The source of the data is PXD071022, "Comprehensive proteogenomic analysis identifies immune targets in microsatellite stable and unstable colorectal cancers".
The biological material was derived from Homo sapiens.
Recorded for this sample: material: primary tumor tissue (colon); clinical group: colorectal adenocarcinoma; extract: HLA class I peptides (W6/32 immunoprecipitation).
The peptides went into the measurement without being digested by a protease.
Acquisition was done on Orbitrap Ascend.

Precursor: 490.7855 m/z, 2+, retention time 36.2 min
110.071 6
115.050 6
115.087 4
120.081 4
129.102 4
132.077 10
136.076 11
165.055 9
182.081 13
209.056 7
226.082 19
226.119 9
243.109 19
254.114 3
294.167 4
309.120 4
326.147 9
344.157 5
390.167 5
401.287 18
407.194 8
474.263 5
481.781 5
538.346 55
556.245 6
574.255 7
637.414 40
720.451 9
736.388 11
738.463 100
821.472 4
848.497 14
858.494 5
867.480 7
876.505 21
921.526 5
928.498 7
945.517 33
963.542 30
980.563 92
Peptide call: NQTVHRLL (high)
Chemical formula: C42H73N15O12; Theoretical neutral mass: 979.5563 Da; Backbone bonds with an ion: 5 of 7; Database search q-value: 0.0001; Protein match: Nuclear pore complex protein Nup160 (NUP160, Q12769); Residues: 158-165
Annotated peaks: y3 401.287, y4 538.346, y5 637.414, y6 738.463, b2 243.109, b3 344.157, b6 736.388, y6-H2O 720.451, b2-NH3 226.082, b3-H2O 326.147, prec-H2O^2 481.781, prec 980.563, internal HR 294.167, imm H 110.071